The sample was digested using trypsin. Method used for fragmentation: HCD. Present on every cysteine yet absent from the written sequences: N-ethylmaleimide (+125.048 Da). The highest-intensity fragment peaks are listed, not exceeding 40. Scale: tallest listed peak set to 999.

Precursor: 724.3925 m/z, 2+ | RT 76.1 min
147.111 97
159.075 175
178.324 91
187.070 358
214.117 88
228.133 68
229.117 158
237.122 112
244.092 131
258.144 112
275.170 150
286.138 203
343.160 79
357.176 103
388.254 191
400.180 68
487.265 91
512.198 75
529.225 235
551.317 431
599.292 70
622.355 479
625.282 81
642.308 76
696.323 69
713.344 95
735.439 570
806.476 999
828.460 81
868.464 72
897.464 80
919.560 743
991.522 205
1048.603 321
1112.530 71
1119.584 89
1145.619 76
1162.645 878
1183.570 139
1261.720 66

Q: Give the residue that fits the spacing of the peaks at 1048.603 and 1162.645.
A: The gap amounts to 114.042; the matching residue is asparagine (N) at residue mass 114.043.

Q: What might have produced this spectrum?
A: DAVNELALAYLQK (0.99)

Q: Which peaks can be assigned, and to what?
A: [(147.111, "y_1"), (159.075, "a_2"), (187.070, "b_2"), (214.117, "int(VN)"), (244.092, "int(NE)"), (258.144, "a_3"), (275.170, "y_2"), (286.138, "b_3"), (343.160, "int(VNE)"), (357.176, "int(NEL)"), (388.254, "y_3"), (400.180, "b_4"), (512.198, "b_5-NH3"), (529.225, "b_5"), (551.317, "y_4"), (622.355, "y_5"), (625.282, "b_6-NH3"), (642.308, "b_6"), (696.323, "b_7-NH3"), (713.344, "b_7"), (735.439, "y_6"), (806.476, "y_7"), (897.464, "b_9"), (919.560, "y_8"), (1048.603, "y_9"), (1145.619, "y_10-NH3"), (1162.645, "y_10"), (1261.720, "y_11")]

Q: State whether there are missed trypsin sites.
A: Zero missed sites.

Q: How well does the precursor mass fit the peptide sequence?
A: Since the calculated m/z is 724.3932, the error works out to -1.0 ppm.

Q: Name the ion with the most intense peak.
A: m/z 806.476 is identified as y_7, representing the last 7 residues (ALAYLQK), charge 1+.